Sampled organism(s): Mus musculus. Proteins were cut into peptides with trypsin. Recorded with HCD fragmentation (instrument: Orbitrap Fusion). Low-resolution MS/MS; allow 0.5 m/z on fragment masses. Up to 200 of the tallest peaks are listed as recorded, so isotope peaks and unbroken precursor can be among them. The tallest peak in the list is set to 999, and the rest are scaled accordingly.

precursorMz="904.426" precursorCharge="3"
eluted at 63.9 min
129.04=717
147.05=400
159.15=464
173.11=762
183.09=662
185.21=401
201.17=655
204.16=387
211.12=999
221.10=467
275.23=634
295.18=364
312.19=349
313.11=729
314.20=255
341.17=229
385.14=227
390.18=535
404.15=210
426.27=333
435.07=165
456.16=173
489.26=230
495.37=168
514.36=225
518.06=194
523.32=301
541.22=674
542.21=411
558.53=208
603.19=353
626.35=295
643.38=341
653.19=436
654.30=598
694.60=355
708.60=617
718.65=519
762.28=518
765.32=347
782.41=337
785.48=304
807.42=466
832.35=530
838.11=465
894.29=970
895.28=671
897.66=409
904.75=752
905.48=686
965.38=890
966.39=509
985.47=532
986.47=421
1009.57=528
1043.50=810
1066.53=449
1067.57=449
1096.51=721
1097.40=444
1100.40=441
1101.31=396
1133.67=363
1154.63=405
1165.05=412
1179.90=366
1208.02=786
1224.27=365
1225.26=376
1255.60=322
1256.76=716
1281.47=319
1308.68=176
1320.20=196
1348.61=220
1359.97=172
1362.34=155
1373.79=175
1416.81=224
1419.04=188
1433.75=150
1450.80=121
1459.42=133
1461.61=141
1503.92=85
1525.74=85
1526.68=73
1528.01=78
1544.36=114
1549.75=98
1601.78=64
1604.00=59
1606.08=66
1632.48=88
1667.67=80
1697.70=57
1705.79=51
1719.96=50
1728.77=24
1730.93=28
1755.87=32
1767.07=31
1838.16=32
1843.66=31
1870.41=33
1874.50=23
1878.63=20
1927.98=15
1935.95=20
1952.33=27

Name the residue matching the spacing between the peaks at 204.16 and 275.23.
The residue matching the gap of 71.07 is alanine (A), residue mass 71.04.

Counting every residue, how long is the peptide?
Residue count: 26.

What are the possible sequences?
* AEPSQLDIKVSDFGQMASGM(ox)NVDAGK (confidence 99%)

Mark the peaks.
147.05	y1
204.16	y2
275.23	y3
390.18	y4
489.26	y5
603.19	y6
807.42	y8
404.15	y8++
894.29	y9
965.38	y10
1096.51	y11
1281.47	y13
1043.50	y20++
1100.40	y21++
1208.02	y23++
838.11	y24+++
201.17	b2
385.14	b4
626.35	b6
541.22	b10++
129.04	y1-H2O
1525.74	y15-H2O
183.09	b2-H2O
495.37	b5-H2O
1728.77	b16-H2O
173.11	a2
895.28	y9 isotope
966.39	y10 isotope
1097.40	y11 isotope
1526.68	y15-H2O isotope

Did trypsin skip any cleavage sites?
Uncut after K9; total 1.

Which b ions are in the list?
b2, b4, b6 and b10.